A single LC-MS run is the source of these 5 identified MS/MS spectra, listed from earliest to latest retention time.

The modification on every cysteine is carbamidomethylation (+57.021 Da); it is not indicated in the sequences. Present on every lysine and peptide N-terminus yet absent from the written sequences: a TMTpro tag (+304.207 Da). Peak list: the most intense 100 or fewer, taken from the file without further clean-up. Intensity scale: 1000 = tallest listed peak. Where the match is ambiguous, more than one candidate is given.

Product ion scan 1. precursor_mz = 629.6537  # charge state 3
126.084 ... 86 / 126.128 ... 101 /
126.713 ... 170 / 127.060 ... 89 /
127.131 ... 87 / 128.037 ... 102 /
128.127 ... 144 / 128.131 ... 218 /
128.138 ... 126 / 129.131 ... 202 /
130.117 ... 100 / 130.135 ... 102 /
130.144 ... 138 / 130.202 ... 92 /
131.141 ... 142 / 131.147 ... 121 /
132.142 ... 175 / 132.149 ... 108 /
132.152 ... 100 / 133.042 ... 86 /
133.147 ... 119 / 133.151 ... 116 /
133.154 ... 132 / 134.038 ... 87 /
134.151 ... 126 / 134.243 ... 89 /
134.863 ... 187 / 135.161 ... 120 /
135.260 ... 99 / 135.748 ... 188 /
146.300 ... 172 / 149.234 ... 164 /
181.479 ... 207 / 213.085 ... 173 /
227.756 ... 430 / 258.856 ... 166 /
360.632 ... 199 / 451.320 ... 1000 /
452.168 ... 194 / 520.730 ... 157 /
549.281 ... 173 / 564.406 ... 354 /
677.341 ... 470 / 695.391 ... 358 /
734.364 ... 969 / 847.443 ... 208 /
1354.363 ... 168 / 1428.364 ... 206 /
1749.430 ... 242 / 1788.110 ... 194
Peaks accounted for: reporter 126.128 | reporter 127.131 | reporter 128.127 | reporter 128.131 | reporter 128.138 | reporter 129.131 | reporter 130.135 | reporter 130.144 | reporter 131.141 | reporter 131.147 | reporter 132.142 | reporter 132.149 | reporter 132.152 | reporter 133.147 | reporter 133.151 | reporter 133.154 | reporter 134.151 | reporter 135.161 | y1 451.320 | b2 549.281 | b3 677.341 | y3 695.391 | b4 734.364 | b5 847.443
Peptide: EDQGIETDDEK
Confidence: 0.99
Other contenders: none
Chemical formula: C66[13C]14H129N15[15N]4O32 | Bonds covered: 6 of 10 | Protein match: Rab GTPase-activating protein 1-like, isoform 10 (RABGAP1L, B7ZAP0) | Location: 164-174

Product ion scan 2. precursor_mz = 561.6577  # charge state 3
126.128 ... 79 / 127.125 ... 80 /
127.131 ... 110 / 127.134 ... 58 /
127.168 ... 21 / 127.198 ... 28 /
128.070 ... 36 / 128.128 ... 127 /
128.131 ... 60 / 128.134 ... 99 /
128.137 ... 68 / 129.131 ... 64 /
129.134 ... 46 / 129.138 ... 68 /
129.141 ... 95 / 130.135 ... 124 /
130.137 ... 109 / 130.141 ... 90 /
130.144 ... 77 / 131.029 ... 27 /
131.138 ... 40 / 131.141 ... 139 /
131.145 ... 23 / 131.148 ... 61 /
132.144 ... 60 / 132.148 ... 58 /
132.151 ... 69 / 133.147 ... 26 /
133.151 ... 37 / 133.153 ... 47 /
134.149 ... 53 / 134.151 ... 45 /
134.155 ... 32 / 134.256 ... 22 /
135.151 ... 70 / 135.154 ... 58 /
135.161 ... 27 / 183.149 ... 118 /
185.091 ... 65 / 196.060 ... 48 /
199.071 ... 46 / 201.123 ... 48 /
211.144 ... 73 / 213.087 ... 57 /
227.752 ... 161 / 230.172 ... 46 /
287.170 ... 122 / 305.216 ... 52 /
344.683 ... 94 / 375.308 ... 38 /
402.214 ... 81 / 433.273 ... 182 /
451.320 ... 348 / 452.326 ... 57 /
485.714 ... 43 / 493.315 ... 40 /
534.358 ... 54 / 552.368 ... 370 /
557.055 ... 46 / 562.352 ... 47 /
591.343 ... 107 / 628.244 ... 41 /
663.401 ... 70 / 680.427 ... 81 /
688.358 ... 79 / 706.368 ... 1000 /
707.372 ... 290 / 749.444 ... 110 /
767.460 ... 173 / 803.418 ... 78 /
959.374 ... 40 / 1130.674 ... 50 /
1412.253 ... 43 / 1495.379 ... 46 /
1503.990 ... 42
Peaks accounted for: reporter 126.128 | reporter 127.125 | reporter 127.131 | reporter 127.134 | reporter 128.128 | reporter 128.131 | reporter 128.134 | reporter 128.137 | reporter 129.131 | reporter 129.134 | reporter 129.138 | reporter 129.141 | reporter 130.135 | reporter 130.137 | reporter 130.141 | reporter 130.144 | reporter 131.138 | reporter 131.141 | reporter 131.145 | reporter 131.148 | reporter 132.144 | reporter 132.148 | reporter 132.151 | reporter 133.147 | reporter 133.151 | reporter 133.153 | reporter 134.149 | reporter 134.151 | reporter 134.155 | reporter 135.151 | reporter 135.154 | reporter 135.161 | internal PI-CO 183.149 | internal DP-CO 185.091 | internal IS 201.123 | internal PI 211.144 | internal DP 213.087 | whole tag 305.216 | b1 433.273 | y1 451.320 | y1 M+1 452.326 | y2-H2O 534.358 | y2 552.368 | b3 591.343 | y3-NH3 663.401 | y3 680.427 | b4-H2O 688.358 | b4 706.368 | b4 M+1 707.372 | y4-H2O 749.444 | y4 767.460 | b5 803.418
Peptide: QGTDPISQTK
Confidence: 0.99
Other contenders: none
Chemical formula: C60[13C]14H125N15[15N]4O24 | Bonds covered: 8 of 9 | Protein match: Kinesin light chain 4 (KLC4, Q9NSK0) | Location: 496-505

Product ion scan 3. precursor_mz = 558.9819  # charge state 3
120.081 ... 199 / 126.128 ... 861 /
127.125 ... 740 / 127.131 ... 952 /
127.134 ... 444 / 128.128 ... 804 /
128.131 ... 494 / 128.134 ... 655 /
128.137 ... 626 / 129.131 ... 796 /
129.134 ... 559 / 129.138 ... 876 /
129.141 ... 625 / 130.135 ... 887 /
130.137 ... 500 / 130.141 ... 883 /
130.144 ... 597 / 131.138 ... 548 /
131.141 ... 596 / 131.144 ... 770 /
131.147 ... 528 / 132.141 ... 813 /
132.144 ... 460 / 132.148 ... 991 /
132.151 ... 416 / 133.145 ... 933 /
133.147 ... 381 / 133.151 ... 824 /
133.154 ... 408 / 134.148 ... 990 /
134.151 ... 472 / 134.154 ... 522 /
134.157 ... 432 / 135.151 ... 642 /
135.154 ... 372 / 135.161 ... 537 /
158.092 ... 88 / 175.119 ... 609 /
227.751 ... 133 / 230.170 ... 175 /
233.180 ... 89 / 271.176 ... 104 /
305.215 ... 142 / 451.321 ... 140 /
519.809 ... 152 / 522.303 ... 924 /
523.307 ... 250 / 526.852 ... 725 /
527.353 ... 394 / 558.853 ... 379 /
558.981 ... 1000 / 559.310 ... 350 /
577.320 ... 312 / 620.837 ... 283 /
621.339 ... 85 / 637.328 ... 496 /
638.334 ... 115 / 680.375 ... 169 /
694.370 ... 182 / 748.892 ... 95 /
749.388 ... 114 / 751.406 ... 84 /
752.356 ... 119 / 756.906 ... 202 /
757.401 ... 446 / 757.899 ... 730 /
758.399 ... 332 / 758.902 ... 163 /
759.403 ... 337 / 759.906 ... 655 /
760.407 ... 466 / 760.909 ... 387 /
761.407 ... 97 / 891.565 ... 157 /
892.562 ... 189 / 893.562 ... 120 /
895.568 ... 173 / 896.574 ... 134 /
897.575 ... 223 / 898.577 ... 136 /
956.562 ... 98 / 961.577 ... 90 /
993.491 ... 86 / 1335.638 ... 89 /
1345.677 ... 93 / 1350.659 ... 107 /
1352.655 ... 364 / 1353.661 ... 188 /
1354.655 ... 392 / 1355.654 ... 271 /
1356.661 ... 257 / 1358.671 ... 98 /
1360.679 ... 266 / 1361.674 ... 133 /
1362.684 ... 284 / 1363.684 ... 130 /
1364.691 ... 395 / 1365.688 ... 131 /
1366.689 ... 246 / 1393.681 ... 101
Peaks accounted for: Imm-F 120.081 | reporter 126.128 | reporter 127.125 | reporter 127.131 | reporter 127.134 | reporter 128.128 | reporter 128.131 | reporter 128.134 | reporter 128.137 | reporter 129.131 | reporter 129.134 | reporter 129.138 | reporter 129.141 | reporter 130.135 | reporter 130.137 | reporter 130.141 | reporter 130.144 | reporter 131.138 | reporter 131.141 | reporter 131.144 | reporter 131.147 | reporter 132.141 | reporter 132.144 | reporter 132.148 | reporter 132.151 | reporter 133.145 | reporter 133.147 | reporter 133.151 | reporter 133.154 | reporter 134.148 | reporter 134.151 | reporter 134.154 | reporter 134.157 | reporter 135.151 | reporter 135.154 | reporter 135.161 | y1-NH3 158.092 | y1 175.119 | y2-NH3 271.176 | whole tag 305.215 | b4++ 519.809 | y4 522.303 | y4 M+1 523.307 | p+++ 558.981 | p+++ M+1 559.310 | b5++ 577.320 | b6++ 620.837 | b6++ M+1 621.339 | y5 637.328 | y5 M+1 638.334 | b7++ 694.370 | y6 752.356
Peptide: GKEDDSFLR
Confidence: 0.99
Other contenders: none
Chemical formula: C61[13C]14H121N15[15N]4O23 | Bonds covered: 6 of 8 | Protein match: DNA-directed RNA polymerase I subunit RPA2 (POLR1B, Q9H9Y6) | Location: 271-279

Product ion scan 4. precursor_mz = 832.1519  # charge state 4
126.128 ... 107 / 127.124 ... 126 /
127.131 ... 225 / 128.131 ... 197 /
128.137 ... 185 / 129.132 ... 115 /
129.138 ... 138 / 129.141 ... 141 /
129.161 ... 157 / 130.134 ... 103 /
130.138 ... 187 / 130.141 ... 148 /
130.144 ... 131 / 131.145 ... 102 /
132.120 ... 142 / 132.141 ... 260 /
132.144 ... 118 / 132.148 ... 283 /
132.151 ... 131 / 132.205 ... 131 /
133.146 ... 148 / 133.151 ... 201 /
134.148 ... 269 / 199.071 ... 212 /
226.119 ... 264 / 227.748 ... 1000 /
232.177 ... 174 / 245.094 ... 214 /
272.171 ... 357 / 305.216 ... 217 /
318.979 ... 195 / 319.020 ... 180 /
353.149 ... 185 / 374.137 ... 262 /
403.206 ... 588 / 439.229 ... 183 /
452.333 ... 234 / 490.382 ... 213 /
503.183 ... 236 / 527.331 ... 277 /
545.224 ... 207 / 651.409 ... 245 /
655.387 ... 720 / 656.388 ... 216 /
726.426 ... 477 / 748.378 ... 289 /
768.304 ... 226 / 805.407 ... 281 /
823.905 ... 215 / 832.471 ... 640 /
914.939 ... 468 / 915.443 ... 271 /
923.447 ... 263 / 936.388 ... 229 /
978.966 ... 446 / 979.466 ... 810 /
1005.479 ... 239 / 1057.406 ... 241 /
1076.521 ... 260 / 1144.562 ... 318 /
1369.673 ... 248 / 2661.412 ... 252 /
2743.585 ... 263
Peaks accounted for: reporter 126.128 | reporter 127.124 | reporter 127.131 | reporter 128.131 | reporter 128.137 | reporter 129.132 | reporter 129.138 | reporter 129.141 | reporter 130.134 | reporter 130.138 | reporter 130.141 | reporter 130.144 | reporter 131.145 | reporter 132.141 | reporter 132.144 | reporter 132.148 | reporter 132.151 | reporter 133.146 | reporter 133.151 | reporter 134.148 | y2 272.171 | whole tag 305.216 | y5 527.331 | y7 655.387 | y7 M+1 656.388 | y8 726.426 | b4 748.378 | b5 805.407 | b15++ 914.939 | b15++ M+1 915.443 | b16++ 978.966 | b16++ M+1 979.466 | b7 1005.479 | b8 1076.521 | y12 1144.562 | y14 1369.673
Peptide: EENAGAEAAQSLSHEQPQDSSEAGAAALPR
Confidence: 0.90
Other contenders: none
Chemical formula: C130[13C]7H218N40[15N]2O54 | Bonds covered: 11 of 29 | Protein match: Protein TASOR (TASOR, Q9UK61) | Location: 58-87

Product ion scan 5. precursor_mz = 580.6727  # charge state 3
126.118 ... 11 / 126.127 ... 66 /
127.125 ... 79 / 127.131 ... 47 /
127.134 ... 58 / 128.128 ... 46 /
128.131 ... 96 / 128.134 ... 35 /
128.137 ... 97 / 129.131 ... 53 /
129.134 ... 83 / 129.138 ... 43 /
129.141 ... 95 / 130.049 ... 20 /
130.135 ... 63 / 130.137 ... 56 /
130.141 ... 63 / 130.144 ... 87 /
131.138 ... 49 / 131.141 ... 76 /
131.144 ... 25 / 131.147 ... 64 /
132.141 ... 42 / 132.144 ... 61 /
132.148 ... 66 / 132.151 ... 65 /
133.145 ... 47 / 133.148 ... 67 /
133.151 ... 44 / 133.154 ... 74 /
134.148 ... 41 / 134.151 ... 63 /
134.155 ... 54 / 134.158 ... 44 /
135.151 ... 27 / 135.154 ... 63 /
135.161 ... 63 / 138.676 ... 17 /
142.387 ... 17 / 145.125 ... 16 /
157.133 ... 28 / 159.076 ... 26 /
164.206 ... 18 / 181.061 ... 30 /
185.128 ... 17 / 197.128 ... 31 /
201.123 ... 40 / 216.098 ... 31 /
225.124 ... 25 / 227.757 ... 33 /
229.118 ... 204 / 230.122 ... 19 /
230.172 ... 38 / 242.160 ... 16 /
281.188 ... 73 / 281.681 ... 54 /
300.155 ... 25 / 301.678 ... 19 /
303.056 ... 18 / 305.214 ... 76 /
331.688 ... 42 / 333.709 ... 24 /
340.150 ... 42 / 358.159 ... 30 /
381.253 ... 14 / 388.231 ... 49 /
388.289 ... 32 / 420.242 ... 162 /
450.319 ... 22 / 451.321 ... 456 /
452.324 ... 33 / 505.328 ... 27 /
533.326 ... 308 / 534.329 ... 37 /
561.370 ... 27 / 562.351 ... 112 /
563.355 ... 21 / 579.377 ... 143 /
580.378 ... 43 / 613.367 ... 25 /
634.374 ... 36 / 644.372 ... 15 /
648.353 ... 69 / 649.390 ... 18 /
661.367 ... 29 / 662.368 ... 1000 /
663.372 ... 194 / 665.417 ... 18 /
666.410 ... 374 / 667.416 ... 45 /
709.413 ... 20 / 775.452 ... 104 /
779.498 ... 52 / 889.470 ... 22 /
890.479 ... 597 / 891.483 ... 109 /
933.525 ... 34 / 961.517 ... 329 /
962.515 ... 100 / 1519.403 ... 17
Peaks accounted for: reporter 126.118 | reporter 126.127 | reporter 127.125 | reporter 127.131 | reporter 127.134 | reporter 128.128 | reporter 128.131 | reporter 128.134 | reporter 128.137 | reporter 129.131 | reporter 129.134 | reporter 129.138 | reporter 129.141 | reporter 130.135 | reporter 130.137 | reporter 130.141 | reporter 130.144 | reporter 131.138 | reporter 131.141 | reporter 131.144 | reporter 131.147 | reporter 132.141 | reporter 132.144 | reporter 132.148 | reporter 132.151 | reporter 133.145 | reporter 133.148 | reporter 133.151 | reporter 133.154 | reporter 134.148 | reporter 134.151 | reporter 134.155 | reporter 134.158 | reporter 135.151 | reporter 135.154 | reporter 135.161 | internal AL-CO 157.133 | internal AL 185.128 | internal LS 201.123 | internal SQ 216.098 | internal ID 229.118 | internal ID M+1 230.122 | y2-NH3++ 281.681 | internal IDA 300.155 | whole tag 305.214 | y3++ 333.709 | internal EID-H2O 340.150 | internal EID 358.159 | b1 420.242 | y1 451.321 | y1 M+1 452.324 | a2 505.328 | b2 533.326 | b2 M+1 534.329 | y2-H2O 561.370 | y2-NH3 562.351 | y2-NH3 M+1 563.355 | a3 634.374 | y3-NH3 649.390 | b3 662.368 | b3 M+1 663.372 | y3 666.410 | y3 M+1 667.416 | b4 775.452 | y4 779.498 | b5 890.479 | b5 M+1 891.483 | a6 933.525 | b6 961.517 | b6 M+1 962.515
Peptide: DIEIDALSQK
Confidence: 0.99
Other contenders: none
Chemical formula: C64[13C]14H132N14[15N]4O25 | Bonds covered: 8 of 9 | Protein match: Thyroid receptor-interacting protein 11 (TRIP11, Q15643) | Location: 1170-1179

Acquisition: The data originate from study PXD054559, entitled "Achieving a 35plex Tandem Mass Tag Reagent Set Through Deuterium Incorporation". The sample was taken from Homo sapiens. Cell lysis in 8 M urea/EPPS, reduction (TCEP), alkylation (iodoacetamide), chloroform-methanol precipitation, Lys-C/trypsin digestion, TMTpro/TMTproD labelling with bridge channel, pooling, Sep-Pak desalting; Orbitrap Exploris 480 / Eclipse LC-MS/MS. Protease used: trypsin. Dissociation method: HCD.